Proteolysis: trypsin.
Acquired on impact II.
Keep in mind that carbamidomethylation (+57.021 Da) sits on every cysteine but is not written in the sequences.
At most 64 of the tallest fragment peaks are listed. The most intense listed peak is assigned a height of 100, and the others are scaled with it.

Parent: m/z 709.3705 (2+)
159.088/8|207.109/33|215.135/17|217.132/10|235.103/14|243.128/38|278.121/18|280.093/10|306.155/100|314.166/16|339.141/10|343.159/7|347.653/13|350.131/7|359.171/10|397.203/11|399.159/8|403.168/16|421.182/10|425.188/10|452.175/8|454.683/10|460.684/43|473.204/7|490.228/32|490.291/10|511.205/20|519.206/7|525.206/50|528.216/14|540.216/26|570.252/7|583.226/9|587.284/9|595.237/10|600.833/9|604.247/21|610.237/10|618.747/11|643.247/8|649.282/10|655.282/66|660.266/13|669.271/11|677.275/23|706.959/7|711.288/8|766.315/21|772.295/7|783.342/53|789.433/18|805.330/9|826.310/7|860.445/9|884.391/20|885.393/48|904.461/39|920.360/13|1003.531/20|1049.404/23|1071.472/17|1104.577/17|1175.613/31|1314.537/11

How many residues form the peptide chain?
The peptide is 13 residues long.

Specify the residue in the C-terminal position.
That is lysine (K).

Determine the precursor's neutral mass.
Result 1416.726 Da; calc: (m/z − 1.00728) × 2.

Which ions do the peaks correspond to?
{"490.291": "y_4", "789.433": "y_7", "904.461": "y_8", "1003.531": "y_9", "1104.577": "y_10", "1175.613": "y_11"}

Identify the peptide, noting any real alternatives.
{"IEATVDGELELTK": "99%"}

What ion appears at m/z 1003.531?
m/z 1003.531, ion y_9, the last 9 residues (VDGELELTK), charge 1+.

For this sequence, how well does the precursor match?
Referenced to the computed m/z of 709.3747, the error is -5.9 ppm.

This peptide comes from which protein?
Tail tubular protein B (gp34, A9J7C0), residues 638 to 650.